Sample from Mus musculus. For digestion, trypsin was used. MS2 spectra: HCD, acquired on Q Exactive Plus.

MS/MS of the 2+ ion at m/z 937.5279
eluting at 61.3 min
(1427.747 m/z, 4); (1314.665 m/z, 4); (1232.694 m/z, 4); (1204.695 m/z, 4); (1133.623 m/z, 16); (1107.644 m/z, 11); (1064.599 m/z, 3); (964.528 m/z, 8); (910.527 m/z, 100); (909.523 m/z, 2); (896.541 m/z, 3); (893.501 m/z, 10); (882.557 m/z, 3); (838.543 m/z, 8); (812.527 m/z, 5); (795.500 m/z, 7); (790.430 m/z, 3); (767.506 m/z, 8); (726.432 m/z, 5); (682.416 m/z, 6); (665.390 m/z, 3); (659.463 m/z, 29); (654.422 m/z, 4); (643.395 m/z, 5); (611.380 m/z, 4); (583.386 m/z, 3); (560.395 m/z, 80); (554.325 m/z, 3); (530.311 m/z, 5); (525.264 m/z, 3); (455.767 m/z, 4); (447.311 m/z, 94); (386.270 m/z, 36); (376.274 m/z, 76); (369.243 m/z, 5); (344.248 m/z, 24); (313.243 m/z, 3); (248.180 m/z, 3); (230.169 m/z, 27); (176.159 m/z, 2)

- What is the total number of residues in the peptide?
  A total of 14 residues.

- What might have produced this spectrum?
  (tmt)-RPGAALDPGC(triox)VIAK(tmt)
Confidence in the match: 0.90
Competing matches: -

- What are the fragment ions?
  230.169 -> intact tag; 376.274 -> y1; 386.270 -> b1; 447.311 -> y2; 455.767 -> b7²⁺; 525.264 -> int(PGAALD); 560.395 -> y3; 583.386 -> a4; 611.380 -> b4; 654.422 -> a5; 659.463 -> y4; 665.390 -> b5-NH3; 682.416 -> b5; 767.506 -> a6; 795.500 -> b6; 893.501 -> b7-NH3; 910.527 -> b7; 964.528 -> y7; 1064.599 -> b9; 1314.665 -> b11; 1427.747 -> b12